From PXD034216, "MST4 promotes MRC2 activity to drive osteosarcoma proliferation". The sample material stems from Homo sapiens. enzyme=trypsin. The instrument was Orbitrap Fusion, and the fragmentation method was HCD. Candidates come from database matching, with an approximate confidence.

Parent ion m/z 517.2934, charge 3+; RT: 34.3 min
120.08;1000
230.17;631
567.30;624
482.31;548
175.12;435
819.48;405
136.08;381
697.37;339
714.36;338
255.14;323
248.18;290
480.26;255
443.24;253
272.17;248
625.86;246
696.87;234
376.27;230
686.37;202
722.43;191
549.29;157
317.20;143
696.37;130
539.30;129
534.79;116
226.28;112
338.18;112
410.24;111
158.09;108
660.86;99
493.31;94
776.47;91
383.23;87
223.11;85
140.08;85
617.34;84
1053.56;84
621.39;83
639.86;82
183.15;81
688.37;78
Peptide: (tmt)-SYSFPTRPIPR
Certainty: confident
PTMs: a TMT 6/10/11-plex tag on the N-terminus
Calculated monoisotopic mass: 1548.8616 Da
Share of listed intensity explained: 71%
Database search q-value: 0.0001
From protein: Hypoxia-inducible factor 1-alpha inhibitor (HIF1AN, Q9NWT6)
Position in protein: 34-44
Order not shown by the fragments: P5-R7, P8-I9
Assigned peaks: 120.08 -> Imm-F, 136.08 -> Imm-Y, 158.09 -> y(1)-NH3, 175.12 -> y(1), 230.17 -> whole tag, 255.14 -> y(2)-NH3, 272.17 -> y(2), 317.20 -> b(1), 410.24 -> y(7)-NH3^2, 480.26 -> b(2), 482.31 -> y(4), 534.79 -> b(7)^2, 539.30 -> a(3), 549.29 -> b(3)-H2O, 567.30 -> b(3), 617.34 -> y(10)^2, 621.39 -> y(5)-NH3, 639.86 -> b(9)^2, 686.37 -> a(4), 714.36 -> b(4), 722.43 -> y(6)-NH3, 819.48 -> y(7)-NH3